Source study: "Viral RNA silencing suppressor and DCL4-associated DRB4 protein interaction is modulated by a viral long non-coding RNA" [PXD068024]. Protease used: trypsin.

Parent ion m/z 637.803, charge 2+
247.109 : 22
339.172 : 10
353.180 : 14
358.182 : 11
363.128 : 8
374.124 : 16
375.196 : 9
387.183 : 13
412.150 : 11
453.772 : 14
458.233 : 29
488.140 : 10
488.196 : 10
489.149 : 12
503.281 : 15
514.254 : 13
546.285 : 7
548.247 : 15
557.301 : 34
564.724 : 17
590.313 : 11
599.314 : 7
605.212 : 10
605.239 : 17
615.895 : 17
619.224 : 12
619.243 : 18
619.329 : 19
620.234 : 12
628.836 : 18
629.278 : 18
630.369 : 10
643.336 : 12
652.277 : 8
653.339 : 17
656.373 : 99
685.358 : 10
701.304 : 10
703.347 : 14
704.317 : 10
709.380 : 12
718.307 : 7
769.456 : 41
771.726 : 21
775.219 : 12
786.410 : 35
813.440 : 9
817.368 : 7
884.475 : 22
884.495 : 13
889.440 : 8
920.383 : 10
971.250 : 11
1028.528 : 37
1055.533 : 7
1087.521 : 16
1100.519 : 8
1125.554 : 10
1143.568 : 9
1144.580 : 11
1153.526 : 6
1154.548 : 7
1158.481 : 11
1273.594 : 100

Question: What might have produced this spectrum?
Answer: MDGSDIVVEGPR, confident

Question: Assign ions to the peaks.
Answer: 458.23 (y4) | 557.30 (y5) | 656.37 (y6) | 769.46 (y7) | 884.48 (y8) | 1028.53 (y10) | 1143.57 (y11) | 619.24 (b6) | 718.31 (b7) | 817.37 (b8) | 1125.55 (y11-H2O) | 488.14 (b5-H2O) | 1144.58 (y11 isotope)

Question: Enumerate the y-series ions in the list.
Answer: y4, y5, y6, y7, y8, y10 and y11.

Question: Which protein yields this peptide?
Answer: PGR5-like protein 1A, chloroplastic (LOC104225944, A0A1U7WFU0, Nicotiana sylvestris), residues 175 to 186 (not unique: other genes encoding it, 1).

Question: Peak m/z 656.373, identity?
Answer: The peak at m/z 656.373 comes from y6, that is, the last 6 residues (VVEGPR), charge 1+.

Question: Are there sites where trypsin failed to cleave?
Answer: Zero missed sites.